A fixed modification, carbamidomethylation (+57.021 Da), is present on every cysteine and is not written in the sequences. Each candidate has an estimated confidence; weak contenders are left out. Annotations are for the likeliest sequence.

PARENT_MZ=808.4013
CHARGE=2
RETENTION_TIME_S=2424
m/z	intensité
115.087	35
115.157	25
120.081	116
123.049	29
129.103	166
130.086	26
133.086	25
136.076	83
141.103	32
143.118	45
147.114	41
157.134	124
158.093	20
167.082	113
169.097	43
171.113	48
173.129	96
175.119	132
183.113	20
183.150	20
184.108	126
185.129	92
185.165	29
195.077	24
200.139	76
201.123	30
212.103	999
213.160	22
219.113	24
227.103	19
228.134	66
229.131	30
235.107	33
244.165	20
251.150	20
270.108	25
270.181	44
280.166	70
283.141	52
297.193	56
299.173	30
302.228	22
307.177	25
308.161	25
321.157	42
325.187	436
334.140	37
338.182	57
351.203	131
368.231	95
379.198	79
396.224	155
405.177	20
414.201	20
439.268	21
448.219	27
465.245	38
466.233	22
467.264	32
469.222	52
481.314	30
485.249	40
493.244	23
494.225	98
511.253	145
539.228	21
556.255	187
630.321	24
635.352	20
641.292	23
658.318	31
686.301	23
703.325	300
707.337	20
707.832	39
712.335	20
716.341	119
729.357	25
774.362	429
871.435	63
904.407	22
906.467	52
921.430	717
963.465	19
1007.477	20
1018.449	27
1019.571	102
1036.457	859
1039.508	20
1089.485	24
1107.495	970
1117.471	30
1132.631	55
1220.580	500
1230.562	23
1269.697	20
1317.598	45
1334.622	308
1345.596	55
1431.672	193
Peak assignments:
ion	m/z
y_1	175.119
y_2	338.182
y_3	469.222
y_4	556.255
y_5	703.325
y_6	774.362
y_7	921.430
y_8	1036.457
y_9	1107.495
y_10	1220.580
y_11	1334.622
y_12	1431.672
y_12²⁺	716.341
b_2	185.129
b_4	396.224
y_1-NH3	158.093
y_2-NH3	321.157
y_4-NH3	539.228
y_5-NH3	686.301
y_7-NH3	904.407
y_8-H2O	1018.449
y_9-H2O	1089.485
y_11-NH3	1317.598
y_12-H2O²⁺	707.337
y_12-NH3²⁺	707.832
b_4-NH3	379.198
a_2	157.134
a_4	368.231
int(AP-CO)	141.103
int(AP)	169.097
int(PN-CO)	184.108
int(NL-CO)	200.139
int(PN)	212.103
int(FA)	219.113
int(NL)	228.134
int(FS)	235.107
int(APN)	283.141
int(NLA)	299.173
int(PNL)	325.187
int(ADF)	334.140
int(ADFA)	405.177
int(NLAD)	414.201
int(PNLAD)	511.253
int(PNLADF)	658.318
immonium F	120.081
immonium Y	136.076
Peptide: IAPNLADFAFSMYR
Match confidence: 0.99
Formula: C75H110N18O20S; Calculated monoisotopic mass: 1614.7864 Da; Cleavages seen: 12 of 13; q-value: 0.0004; Neutral mass: 1614.788 Da; Order not fixed by the main ion series: I1-A2

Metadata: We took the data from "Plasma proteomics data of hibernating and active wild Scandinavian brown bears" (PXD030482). Taxon: Ursus arctos arctos. The sample: material: blood plasma (EDTA); extract: 50K MWCO filter permeate. Peptides were produced with trypsin as the protease. Spectra were acquired by HCD fragmentation; the instrument was Q Exactive HF.